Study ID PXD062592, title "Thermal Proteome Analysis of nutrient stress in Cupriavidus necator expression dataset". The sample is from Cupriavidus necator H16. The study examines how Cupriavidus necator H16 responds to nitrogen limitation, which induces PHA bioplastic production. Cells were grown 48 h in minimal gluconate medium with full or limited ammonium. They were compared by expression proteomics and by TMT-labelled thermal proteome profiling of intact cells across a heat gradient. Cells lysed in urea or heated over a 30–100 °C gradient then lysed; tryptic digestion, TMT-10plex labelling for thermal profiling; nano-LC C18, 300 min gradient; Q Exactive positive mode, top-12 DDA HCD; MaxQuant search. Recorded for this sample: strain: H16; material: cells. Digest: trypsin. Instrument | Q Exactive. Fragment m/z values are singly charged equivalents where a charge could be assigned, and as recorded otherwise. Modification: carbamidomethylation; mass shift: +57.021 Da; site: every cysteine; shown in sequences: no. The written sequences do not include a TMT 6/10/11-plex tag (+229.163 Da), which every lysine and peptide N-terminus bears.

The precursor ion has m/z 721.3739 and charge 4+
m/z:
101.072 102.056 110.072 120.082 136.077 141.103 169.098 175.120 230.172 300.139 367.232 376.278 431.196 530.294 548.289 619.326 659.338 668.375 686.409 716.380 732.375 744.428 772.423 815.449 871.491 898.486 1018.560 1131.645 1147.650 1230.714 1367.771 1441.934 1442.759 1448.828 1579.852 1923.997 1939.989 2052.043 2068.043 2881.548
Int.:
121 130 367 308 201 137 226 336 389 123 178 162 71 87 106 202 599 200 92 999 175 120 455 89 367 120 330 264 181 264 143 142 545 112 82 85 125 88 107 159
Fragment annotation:
175.120 y_1 +R
548.289 y_4 +MIE
619.326 y_5 +A
716.380 y_6 +P
815.449 y_7 +V
367.232 b_1 +H
530.294 b_2 +Y
659.338 b_3 +E
772.423 b_4 +I
871.491 b_5 +V
1018.560 b_6 +F
1131.645 b_7 +I
1230.714 b_8 +V
1367.771 b_9 +H
1939.989 b_14
2068.043 b_15 +Q
744.428 a_4
141.103 internal-PA-CO
169.098 internal-PA
300.139 internal-PAM
101.072 imm. Q
102.056 imm. E
110.072 imm. H
120.082 imm. F
136.077 imm. Y
230.172 tag ion
Leading candidate: HYEIVFIVHP(+15.99)DQSEQVPAMIER
ID confidence: favoured
Other candidates: HYEIVFIVH(+15.99)PDQSEQVPAMIER (outside chance)
These differ only in where the modification sits.